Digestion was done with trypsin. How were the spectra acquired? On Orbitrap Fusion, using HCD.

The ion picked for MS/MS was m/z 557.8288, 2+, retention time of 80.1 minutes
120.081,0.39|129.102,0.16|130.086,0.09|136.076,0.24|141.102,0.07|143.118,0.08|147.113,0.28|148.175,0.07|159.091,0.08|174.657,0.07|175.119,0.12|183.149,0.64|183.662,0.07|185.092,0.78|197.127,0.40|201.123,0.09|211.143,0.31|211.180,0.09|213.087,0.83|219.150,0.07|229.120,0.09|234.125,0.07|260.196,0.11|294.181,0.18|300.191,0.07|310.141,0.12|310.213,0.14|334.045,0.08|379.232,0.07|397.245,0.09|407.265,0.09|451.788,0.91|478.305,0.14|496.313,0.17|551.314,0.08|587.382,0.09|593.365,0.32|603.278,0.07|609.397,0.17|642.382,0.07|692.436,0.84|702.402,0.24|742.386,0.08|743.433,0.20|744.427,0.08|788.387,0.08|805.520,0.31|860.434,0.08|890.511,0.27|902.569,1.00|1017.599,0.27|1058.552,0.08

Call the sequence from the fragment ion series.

With m/z 557.8288 and charge 2+, the precursor has a neutral mass of 1113.643 Da.

The y series goes from the C-terminus, and its starting value is water plus a proton (19.018):
y1 147.113: +128.095 = K
y2 294.181: +147.068 = F
y3 407.265: +113.084 = L/I
y5 593.365: +186.100 = a gap consistent with S + V
y6 692.436: +99.071 = V
y7 805.520: +113.084 = L/I
y8 902.569: +97.049 = P
y9 1017.599: +115.030 = D
Beyond the last y ion, up to the whole peptide (MH+): 97.05 = P

From a start of one proton (1.007), the b ions read from the N-terminal end:
b2 213.087: +212.080 = a gap consistent with D + P
b3 310.141: +97.054 = P

From these steps alone: PDPLV[186.100 Da]LFK. L stands for leucine or isoleucine, which have the same mass.

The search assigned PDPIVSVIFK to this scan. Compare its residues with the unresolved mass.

- SV: calculated 186.100, observed 186.100
The whole peptide comes to 1113.643 Da, against 1113.643 measured.

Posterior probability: 99%
Fragment annotation: imm(F) at 120.081, y1-H2O at 129.102, y1-NH3 at 130.086, y1 at 147.113, internal-PI-CO at 183.149, a2 at 185.092, internal-PI at 211.143, b2 at 213.087, y2 at 294.181, internal-IVS at 300.191, b3 at 310.141, internal-PIV at 310.213, internal-PIVS at 397.245, y3 at 407.265, y8^2 at 451.788, internal-PIVSV at 496.313, y5 at 593.365, internal-PIVSVI at 609.397, y6 at 692.436, y7 at 805.520, y8 at 902.569, y9 at 1017.599